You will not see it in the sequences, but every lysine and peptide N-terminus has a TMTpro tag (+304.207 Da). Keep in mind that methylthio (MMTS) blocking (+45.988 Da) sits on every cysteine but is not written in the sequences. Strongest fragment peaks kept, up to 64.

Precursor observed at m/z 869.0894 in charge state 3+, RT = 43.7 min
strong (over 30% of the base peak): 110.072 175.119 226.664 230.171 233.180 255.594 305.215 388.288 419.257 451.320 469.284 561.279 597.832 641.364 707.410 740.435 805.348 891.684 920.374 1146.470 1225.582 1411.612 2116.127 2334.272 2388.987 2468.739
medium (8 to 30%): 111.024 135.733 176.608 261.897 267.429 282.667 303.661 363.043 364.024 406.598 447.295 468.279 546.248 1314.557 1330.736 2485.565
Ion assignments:
305.22,cleaved tag
1411.61,y12
419.26,b2
1146.47,y9
597.83,b6++
561.28,y4
805.35,y6
920.37,y7
175.12,y1
1314.56,y11
Sequences that fit: {"GGPPCKPPAPEDEDEAWR": "strong"}
Calculated monoisotopic mass: 2604.2598 Da
Explained intensity: 26%
Protein match: Protein PRRC2A (PRRC2A, P48634)
Location: 433-450
Protein's organism: Homo sapiens
Order not fixed by the main ion series: G1-G2, P3-K6, P8-A9, P10-E11, E13-D14, E15-W17

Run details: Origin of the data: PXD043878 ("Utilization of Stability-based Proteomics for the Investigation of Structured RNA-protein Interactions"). Origin (species): Homo sapiens. The digesting enzyme was trypsin. Tandem mass spectra were obtained on Orbitrap Exploris 480 by means of HCD fragmentation.